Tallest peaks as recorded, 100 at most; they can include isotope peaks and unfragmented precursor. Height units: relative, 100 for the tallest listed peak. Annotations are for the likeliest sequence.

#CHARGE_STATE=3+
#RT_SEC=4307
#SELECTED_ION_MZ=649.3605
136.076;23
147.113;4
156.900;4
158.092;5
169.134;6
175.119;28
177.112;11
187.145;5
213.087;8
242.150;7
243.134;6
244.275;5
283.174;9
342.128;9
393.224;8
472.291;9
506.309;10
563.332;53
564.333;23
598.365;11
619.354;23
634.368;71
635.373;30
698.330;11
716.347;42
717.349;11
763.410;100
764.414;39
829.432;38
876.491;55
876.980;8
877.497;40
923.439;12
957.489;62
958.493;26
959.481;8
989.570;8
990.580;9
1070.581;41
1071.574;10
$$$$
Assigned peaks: y1 +R at 175.12, y3 +FA at 393.22, y4 +L at 506.31, y5 +G at 563.33, y6 +A at 634.37, y7 +E at 763.41, y8 +L at 876.49, y9 +I at 989.57, b6 at 716.35, b7 +L at 829.43, b8 +Q at 957.49, b9 +I at 1070.58, y1-17 at 158.09, b6-18 at 698.33, internal LQ at 242.15, internal EL at 243.13, y5 13C at 564.33, y6 13C at 635.37, b6 13C at 717.35, y7 13C at 764.41, y8 13C at 877.50, b8 13C at 958.49, y9 13C at 990.58
Suggested sequence: KDLTEELQILEAGLFAR
How sure: 0.99
Also possible: none
Modifications: none
Elemental formula: C87H144N22O28
Precursor error: +3.9 ppm
Share of listed intensity explained: 81%
Bonds covered: 10 of 16
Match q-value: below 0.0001
Precursor neutral mass: 1945.060 Da

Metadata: The proteins had been digested by trypsin. The mass spectrometer used was Q Exactive HF, with HCD as the fragmentation method.